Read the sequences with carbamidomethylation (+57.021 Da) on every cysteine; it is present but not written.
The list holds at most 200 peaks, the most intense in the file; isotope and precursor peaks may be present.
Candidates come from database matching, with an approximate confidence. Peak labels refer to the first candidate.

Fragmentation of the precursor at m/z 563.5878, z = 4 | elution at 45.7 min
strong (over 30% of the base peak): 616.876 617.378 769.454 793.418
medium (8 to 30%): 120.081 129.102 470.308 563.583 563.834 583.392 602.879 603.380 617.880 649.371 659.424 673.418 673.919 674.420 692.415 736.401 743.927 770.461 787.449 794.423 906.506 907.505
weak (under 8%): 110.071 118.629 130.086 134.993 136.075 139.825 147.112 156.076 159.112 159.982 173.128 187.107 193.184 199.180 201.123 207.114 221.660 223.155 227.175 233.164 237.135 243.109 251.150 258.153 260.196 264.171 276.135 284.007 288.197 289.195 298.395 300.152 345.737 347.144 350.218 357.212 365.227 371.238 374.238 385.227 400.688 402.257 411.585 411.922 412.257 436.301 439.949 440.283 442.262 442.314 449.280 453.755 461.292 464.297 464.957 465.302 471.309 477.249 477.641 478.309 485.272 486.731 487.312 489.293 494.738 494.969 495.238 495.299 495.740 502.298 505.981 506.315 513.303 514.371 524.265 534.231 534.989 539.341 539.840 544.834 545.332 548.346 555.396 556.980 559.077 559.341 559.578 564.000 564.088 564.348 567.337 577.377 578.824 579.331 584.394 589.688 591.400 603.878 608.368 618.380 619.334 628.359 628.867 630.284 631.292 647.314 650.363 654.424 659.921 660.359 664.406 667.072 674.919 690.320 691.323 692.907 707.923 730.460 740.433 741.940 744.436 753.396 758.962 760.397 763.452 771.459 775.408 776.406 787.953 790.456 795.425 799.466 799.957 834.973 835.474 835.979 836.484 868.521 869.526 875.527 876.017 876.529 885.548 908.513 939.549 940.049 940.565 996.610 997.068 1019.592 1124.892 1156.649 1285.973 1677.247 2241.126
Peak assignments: 147.112: y1 | 260.196: y2 | 374.238: y3 | 502.298: y4 | 649.371: y5 | 736.401: y6 | 793.418: y7 | 906.506: y8 | 453.755: y8²⁺ | 1019.592: y9 | 1156.649: y10 | 578.824: y10²⁺ | 628.359: y11²⁺ | 692.415: y12²⁺ | 741.940: y13²⁺ | 494.969: y13³⁺ | 799.466: y14²⁺ | 834.973: y15²⁺ | 556.980: y15³⁺ | 258.153: b2 | 371.238: b3 | 470.308: b4 | 583.392: b5 | 654.424: b6 | 769.454: b7 | 385.227: b7²⁺ | 868.521: b8 | 996.610: b9 | 548.346: b10²⁺ | 616.876: b11²⁺ | 411.585: b11³⁺ | 673.418: b12²⁺ | 449.280: b12³⁺ | 505.981: b14³⁺ | 534.989: b15³⁺ | 875.527: b16²⁺ | 939.549: b17²⁺ | 129.102: y1-H2O | 130.086: y1-NH3 | 357.212: y3-NH3 | 485.272: y4-NH3 | 775.408: y7-H2O | 790.456: y14-H2O²⁺ | 539.341: b10-H2O²⁺ | 608.368: b11-NH3²⁺ | 664.406: b12-H2O²⁺ | 442.314: a4 | 555.396: a5 | 559.077: p-H2O⁴⁺ | 563.583: p⁴⁺ | 199.180: IL-CO internal | 223.155: HI-CO internal | 227.175: IL internal | 237.135: VH internal | 243.109: QN internal | 251.150: HI internal | 276.135: FQ internal | 300.152: LAD internal | 350.218: VHI internal | 365.227: KVH internal | 442.262: DVKV internal | 464.297: VKVH internal | 478.309: KVHI internal | 110.071: Imm-H | 120.081: Imm-F | 411.922: b11³⁺ M+1 | 412.257: b11³⁺ M+2 | 465.302: VKVH internal M+1 | 471.309: b4 M+1 | 495.299: y13³⁺ M+1 | 506.315: b14³⁺ M+1 | 539.840: b10-H2O²⁺ M+1 | 563.834: p⁴⁺ M+1 | 564.088: p⁴⁺ M+2 | 579.331: y10²⁺ M+1 | 584.394: b5 M+1 | 617.378: b11²⁺ M+1 | 617.880: b11²⁺ M+2 | 618.380: b11²⁺ M+3 | 673.919: b12²⁺ M+1 | 674.420: b12²⁺ M+2 | 674.919: b12²⁺ M+3 | 770.461: b7 M+1 | 771.459: b7 M+2 | 794.423: y7 M+1 | 795.425: y7 M+2 | 835.474: y15²⁺ M+1 | 835.979: y15²⁺ M+2 | 836.484: y15²⁺ M+3 | 869.526: b8 M+1 | 907.505: y8 M+1 | 908.513: y8 M+2 | 940.049: b17²⁺ M+1
Proposed sequence: TRIVLADVKVHILGSFQNIK (0.99)
Formula: C103H175N29O27 | Precursor mass error: +0.4 ppm | Bonds covered: 18 of 19 | Observed mass: 2250.322 Da | Order not shown by the fragments: T1-R2

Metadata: In terms of species, the sample is from Homo sapiens. Protease for the digest: trypsin. Fragment ions were generated by HCD.